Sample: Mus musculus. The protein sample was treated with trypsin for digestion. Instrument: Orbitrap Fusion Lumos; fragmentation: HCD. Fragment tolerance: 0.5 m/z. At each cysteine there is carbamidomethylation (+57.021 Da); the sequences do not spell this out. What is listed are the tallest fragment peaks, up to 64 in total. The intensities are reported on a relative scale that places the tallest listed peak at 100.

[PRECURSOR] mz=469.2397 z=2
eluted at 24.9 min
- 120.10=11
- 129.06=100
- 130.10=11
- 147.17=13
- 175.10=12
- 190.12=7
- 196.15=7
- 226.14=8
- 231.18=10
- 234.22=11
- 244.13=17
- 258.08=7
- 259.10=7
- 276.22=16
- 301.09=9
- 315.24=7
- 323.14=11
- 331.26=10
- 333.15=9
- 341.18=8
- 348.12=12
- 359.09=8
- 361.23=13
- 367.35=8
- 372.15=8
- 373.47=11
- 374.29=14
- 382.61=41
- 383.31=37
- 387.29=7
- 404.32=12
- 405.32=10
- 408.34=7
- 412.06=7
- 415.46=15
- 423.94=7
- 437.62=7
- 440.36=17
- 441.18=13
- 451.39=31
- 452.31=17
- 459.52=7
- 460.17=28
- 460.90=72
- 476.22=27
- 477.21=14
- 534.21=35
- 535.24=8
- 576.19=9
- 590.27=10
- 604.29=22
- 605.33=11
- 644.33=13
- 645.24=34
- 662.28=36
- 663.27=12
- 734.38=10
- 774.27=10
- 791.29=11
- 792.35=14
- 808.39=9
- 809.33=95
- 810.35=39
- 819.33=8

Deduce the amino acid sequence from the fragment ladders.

Taking the precursor at m/z 469.2397 with its charge of 2+, we get a neutral mass of 936.465 Da.

y-ion series, C-terminus onward, starting at 19.018 (water plus a proton):
y1 147.17: +128.15 = K/Q
y2 234.22: +87.05 = S
y3 348.12: +113.90 = N
y4 477.21: +129.09 = E
y5 534.21: +57.00 = G
y6 662.28: +128.07 = K/Q
y7 809.33: +147.05 = F
From: last y ion; to: whole peptide (MH+); difference: 128.14 = K/Q

b ions: N-terminus first, starting mass one proton (1.007):
b2 276.22: +275.21 = perhaps C(+57.02) + D, or F + K/Q, or K/Q + M(+15.99) (order unknown)
b3 404.32: +128.10 = K/Q
b(n) 590.27: +185.95 = perhaps W, or A + D, or E + G, or S + V (order unknown)
b(n) 791.29: +201.02 = perhaps N + S (order unknown)
Subtract the last b ion from the whole peptide (MH+, less water): 128.17 = K/Q

The matching sequence is KFQGENSK, which has a calculated mass of 936.466 Da. The mass differences alone cannot distinguish K from Q.

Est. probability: 0.99
Marked peaks: [(120.10, "immonium F"), (129.06, "y1-H2O"), (147.17, "y1"), (234.22, "y2"), (258.08, "b2-H2O"), (259.10, "b2-NH3"), (276.22, "b2"), (348.12, "y3"), (404.32, "b3"), (477.21, "y4"), (534.21, "y5"), (535.24, "y5 M+1"), (590.27, "b5"), (645.24, "y6-NH3"), (662.28, "y6"), (663.27, "y6 M+1"), (774.27, "b7-NH3"), (791.29, "b7"), (792.35, "y7-NH3"), (809.33, "y7"), (810.35, "y7 M+1")]